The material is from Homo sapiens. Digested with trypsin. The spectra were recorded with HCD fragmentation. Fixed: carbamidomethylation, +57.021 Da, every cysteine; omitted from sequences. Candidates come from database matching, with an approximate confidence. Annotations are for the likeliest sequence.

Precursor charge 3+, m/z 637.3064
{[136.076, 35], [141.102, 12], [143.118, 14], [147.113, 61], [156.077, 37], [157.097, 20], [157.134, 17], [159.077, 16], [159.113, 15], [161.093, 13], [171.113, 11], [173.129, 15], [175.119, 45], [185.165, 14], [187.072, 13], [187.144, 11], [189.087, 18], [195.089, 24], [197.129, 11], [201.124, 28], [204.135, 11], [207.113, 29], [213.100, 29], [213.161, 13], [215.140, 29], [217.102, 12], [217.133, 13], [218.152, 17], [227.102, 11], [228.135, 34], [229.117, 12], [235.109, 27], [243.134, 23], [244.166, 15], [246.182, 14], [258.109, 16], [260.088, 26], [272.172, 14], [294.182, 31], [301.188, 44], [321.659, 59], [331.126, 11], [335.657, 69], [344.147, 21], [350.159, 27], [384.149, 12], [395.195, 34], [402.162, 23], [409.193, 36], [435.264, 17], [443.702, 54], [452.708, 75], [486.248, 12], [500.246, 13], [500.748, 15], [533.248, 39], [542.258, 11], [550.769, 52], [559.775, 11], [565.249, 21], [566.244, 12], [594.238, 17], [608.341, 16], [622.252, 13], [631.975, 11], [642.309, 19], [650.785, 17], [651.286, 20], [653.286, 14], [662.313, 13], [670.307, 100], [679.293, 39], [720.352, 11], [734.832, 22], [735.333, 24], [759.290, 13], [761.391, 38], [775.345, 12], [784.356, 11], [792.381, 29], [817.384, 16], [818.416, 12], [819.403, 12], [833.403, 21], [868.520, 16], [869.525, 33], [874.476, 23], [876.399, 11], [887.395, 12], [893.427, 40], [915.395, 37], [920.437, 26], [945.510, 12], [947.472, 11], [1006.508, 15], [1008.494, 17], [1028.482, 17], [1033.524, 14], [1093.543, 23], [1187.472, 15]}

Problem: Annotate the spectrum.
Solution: y(1) 156.077, y(2) 213.100, y(3) 350.159, y(5) 565.249, y(6) 679.293, y(7) 792.381, y(8) 893.427, y(9) 1006.508, y(10) 1093.543, b(4) 533.248, b(5) 670.307, b(5) 2+ 335.657, b(6) 817.384, b(6) 2+ 409.193, b(7) 2+ 452.708, b(9) 2+ 559.775, y(2)-H2O 195.089, y(7)-NH3 775.345, y(8)-NH3 876.399, b(5)-NH3 653.286, b(7)-H2O 2+ 443.702, b(8)-H2O 2+ 500.246, b(9)-H2O 2+ 550.769, a(5) 642.309, b(8)-H2O 2+ 13C 500.748

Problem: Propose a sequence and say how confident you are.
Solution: DRFNHFSLTLNTNHGH
ID confidence: 0.99
Close rivals: nothing close

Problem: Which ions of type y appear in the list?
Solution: y1, y2, y3, y5, y6, y7, y8, y9 and y10.

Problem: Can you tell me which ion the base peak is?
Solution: m/z 670.307 is assigned as b(5), that is, the first 5 residues (DRFNH), charge 1+.

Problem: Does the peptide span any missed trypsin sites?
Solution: 1 missed, following R2.